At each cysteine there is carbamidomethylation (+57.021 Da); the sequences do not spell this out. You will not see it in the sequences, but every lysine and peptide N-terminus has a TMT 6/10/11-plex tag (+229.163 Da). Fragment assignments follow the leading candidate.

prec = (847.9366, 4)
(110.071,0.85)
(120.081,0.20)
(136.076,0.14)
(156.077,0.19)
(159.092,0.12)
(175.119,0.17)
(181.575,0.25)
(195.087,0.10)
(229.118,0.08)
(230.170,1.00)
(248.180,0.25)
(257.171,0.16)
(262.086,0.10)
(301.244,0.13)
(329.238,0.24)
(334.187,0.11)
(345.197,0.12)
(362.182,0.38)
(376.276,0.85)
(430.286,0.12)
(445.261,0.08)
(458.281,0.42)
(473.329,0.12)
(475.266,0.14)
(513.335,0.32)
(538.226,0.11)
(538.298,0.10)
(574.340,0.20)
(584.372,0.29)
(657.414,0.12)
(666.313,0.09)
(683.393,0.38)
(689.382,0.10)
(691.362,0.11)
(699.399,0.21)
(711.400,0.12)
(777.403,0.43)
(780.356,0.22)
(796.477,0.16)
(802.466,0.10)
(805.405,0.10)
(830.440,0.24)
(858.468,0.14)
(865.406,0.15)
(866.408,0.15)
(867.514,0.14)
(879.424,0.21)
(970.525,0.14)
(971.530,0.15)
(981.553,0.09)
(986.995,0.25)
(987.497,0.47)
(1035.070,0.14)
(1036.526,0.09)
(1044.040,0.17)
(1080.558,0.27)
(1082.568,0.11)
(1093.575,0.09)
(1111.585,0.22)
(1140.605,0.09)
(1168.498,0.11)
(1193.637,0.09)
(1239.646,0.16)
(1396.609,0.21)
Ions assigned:
y1 +K	376.276
y2 +H	513.335
y2^2	257.171
y3 +A	584.372
y4 +D	699.399
y5 +M	830.440
b1 +V	329.238
b2 +E	458.281
b4 +PQ	683.393
b5 +L	796.477
b6 +A	867.514
b8 +ED	1111.585
b9 +Q	1239.646
b16^2	986.995
y8-CH4SO	1140.605
b8-H2O	1093.575
a1	301.244
a2	430.286
int. PVH	334.187
Imm-H	110.071
cleaved tag	230.170
b16^2 M+1	987.497
Sequence: VEPQLAEDQPVHGDLDLVM[Oxidation]NLMDAHK (good, 95%)
Molecular formula: C141[13C]8H240N36[15N]2O47S2
Calculated monoisotopic mass: 3387.7209 Da
Error: -1.1 ppm
Intensity explained: 52%
Backbone bonds with an ion: 13 of 25
Source protein: Microtubule-actin cross-linking factor 1, isoforms 6/7 (Macf1, Q69ZZ9)
Position in protein: 2597-2622
Observed mass: 3387.717 Da
Residues the ladder does not order: P3-Q4, E7-D8, P10-D16, L17-L21

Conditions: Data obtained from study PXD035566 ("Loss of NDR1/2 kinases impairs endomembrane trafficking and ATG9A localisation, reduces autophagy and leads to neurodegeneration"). Sample: Mus musculus. The sample: strain: C57BL/6J background; material: hippocampus; time: postnatal day 20; extract: total proteome (phospho-enrichment flow-through), high-pH reversed-phase fraction; tmt mix: 5 control and 5 Ndr1/2 double knockout hippocampi; fraction: high-pH fraction 4. Digestion: trypsin. Instrument used: Orbitrap Eclipse. Fragmentation used: HCD.